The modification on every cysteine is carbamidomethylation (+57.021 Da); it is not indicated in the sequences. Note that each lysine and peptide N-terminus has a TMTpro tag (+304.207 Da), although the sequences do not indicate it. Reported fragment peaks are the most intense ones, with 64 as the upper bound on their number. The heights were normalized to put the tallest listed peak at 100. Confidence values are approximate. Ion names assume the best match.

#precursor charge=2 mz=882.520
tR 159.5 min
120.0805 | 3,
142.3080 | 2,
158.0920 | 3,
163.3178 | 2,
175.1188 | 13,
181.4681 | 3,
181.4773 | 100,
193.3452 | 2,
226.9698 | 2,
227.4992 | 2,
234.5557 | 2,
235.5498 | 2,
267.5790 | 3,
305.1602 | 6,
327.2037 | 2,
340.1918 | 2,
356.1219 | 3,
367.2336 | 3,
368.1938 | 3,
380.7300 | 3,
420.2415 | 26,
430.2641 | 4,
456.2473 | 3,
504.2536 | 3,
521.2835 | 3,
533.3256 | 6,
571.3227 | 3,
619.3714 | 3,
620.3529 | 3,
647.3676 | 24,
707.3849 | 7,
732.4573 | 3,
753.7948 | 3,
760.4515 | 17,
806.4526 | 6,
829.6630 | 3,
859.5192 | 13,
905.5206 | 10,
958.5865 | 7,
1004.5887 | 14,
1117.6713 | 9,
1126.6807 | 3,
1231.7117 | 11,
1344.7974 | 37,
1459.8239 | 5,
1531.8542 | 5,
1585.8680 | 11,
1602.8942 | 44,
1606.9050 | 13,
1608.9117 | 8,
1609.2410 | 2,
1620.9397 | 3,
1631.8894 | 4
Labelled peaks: Imm-F (120.0805); y1-NH3 (158.0920); y1 (175.1188); y2-NH3 (305.1602); internal-NIV (327.2037); b1 (420.2415); y5-NH3 (504.2536); y5 (521.2835); b2 (533.3256); a3 (619.3714); y6 (620.3529); b3 (647.3676); y7 (707.3849); a4 (732.4573); b4 (760.4515); y8 (806.4526); b5 (859.5192); y9 (905.5206); b6 (958.5865); y10 (1004.5887); y11 (1117.6713); b8-H2O (1126.6807); y12 (1231.7117); y13 (1344.7974)
Best candidate: DLNIVVVSVAGAFR
Est. probability: 99%
Close rivals: n/a
Molecular formula: C74[13C]7H135N19[15N]2O22; Theoretical neutral mass: 1763.0266 Da; Matched intensity: 48%; Backbone bonds with an ion: 10 of 13; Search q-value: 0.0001; Order not fixed by the main ion series: A10-F13

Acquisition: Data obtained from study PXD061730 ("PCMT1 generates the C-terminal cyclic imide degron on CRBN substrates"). Species in the dataset: Homo sapiens and Mus musculus. The study tests whether the enzyme PCMT1 forms the C-terminal cyclic imide degron recognised by cereblon (CRBN), and how PCMT1 and CRBN regulate substrates such as GLUL and PPA1. The deposited runs are high-pH fractions of one TMT-multiplexed proteome of hippocampus from wild-type and Crbn knockout mice, with 4 mice per genotype. Experimental condition: run type: fraction series; material: hippocampus; tmt channels: wild type and Crbn knockout mice (4 each); fraction: 14. For digestion, trypsin was used. Peptides were fragmented with HCD and the spectra were recorded on Orbitrap Eclipse.